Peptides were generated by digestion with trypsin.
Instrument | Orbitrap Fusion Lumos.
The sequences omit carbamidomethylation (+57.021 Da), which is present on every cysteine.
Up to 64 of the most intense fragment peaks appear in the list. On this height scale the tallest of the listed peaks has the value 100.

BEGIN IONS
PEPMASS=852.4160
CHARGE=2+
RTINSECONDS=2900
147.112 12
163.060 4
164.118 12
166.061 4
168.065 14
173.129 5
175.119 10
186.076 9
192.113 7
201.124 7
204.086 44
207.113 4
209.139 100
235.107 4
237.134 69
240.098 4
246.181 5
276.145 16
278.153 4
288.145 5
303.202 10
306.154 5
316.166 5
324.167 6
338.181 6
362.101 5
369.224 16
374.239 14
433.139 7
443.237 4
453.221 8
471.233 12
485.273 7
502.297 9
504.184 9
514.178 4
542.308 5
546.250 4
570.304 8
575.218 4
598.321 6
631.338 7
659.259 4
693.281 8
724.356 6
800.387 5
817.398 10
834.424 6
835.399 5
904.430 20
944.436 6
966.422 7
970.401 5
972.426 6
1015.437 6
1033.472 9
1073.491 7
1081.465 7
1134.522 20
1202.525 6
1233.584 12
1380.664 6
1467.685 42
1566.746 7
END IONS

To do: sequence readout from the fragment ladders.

At charge 2+, a precursor m/z of 852.4160 gives a neutral mass of 1702.817 Da.

Reading from the C-terminal end, the y series starts at water plus a proton (19.018):
y1 147.112: +128.094 = K
y2 246.181: +99.069 = V
y3 303.202: +57.021 = G
y4 374.239: +71.037 = A
y5 502.297: +128.058 = Q
y6 631.338: +129.041 = E
y? 817.398: +186.060 = a gap that could be W, or A + D, or E + G
y? 904.430: +87.032 = S
y? 1033.472: +129.042 = E
y? 1134.522: +101.050 = T
y? 1233.584: +99.062 = V
y? 1380.664: +147.080 = F
y? 1467.685: +87.021 = S
y? 1566.746: +99.061 = V
Between the last y ion and the whole peptide (MH+): 137.08 = H

b-ion ladder, read starting at the N-terminus, from a single proton (1.007):
b2 237.134: +236.127 = a gap that could be H + V
b3 324.167: +87.033 = S
b4 471.233: +147.066 = F
b5 570.304: +99.071 = V
b7 800.387: +230.083 = a gap that could be E + T
b9 944.436: +144.049 = a gap that could be G + S
b10 1073.491: +129.055 = E
b11 1202.525: +129.034 = E

From b 944.436, y 817.398 and the neutral mass: 57.00 = G

The peptide matched here is HVSFVTESGEEQAGVK; its mass is calculated as 1702.816 Da.

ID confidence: almost certain, 99%
Explained peaks: y1 147.112, int VT-CO 173.129, int VT 201.124, int SF-CO 207.113, a2 209.139, int SF 235.107, b2 237.134, y2 246.181, y3 303.202, b3-H2O 306.154, b3 324.167, y4 374.239, a4 443.237, b4-H2O 453.221, b4 471.233, y5-NH3 485.273, y5 502.297, a5 542.308, b5 570.304, y6 631.338, b7 800.387, y8 817.398, y9 904.430, b9 944.436, y10 1033.472, b10 1073.491, y11 1134.522, b11 1202.525, y12 1233.584, y13 1380.664, y14 1467.685, y15 1566.746